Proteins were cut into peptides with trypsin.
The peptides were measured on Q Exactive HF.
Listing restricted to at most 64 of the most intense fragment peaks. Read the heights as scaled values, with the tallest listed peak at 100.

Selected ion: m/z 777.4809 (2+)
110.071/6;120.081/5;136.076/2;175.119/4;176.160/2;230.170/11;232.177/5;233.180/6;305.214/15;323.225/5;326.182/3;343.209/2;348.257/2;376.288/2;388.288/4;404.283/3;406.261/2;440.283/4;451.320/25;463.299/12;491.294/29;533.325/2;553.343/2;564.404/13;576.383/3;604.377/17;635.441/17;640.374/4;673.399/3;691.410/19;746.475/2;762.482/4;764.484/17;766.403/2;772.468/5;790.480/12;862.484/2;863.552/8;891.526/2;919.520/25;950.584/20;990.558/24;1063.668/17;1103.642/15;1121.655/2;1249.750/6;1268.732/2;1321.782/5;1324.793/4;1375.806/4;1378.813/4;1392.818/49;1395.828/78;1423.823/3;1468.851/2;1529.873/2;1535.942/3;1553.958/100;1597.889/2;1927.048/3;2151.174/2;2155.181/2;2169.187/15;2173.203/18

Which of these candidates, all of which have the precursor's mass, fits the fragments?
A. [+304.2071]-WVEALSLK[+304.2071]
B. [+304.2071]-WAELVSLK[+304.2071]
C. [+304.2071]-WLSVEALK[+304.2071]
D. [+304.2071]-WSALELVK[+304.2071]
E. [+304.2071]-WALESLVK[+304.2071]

Answer: C
Matched b and y ions stand at 6 for A, 6 for B, 14 for C, 4 for D and 5 for E.

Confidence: almost certain, 99%
Assigned peaks: 451.320 y1; 564.404 y2; 635.441 y3; 764.484 y4; 863.552 y5; 950.584 y6; 1063.668 y7; 491.294 b1; 604.377 b2; 691.410 b3; 790.480 b4; 919.520 b5; 990.558 b6; 1103.642 b7; 746.475 y4-H2O; 673.399 b3-H2O; 772.468 b4-H2O; 463.299 a1; 576.383 a2; 762.482 a4; 891.526 a5; 1553.958 p; 305.214 whole tag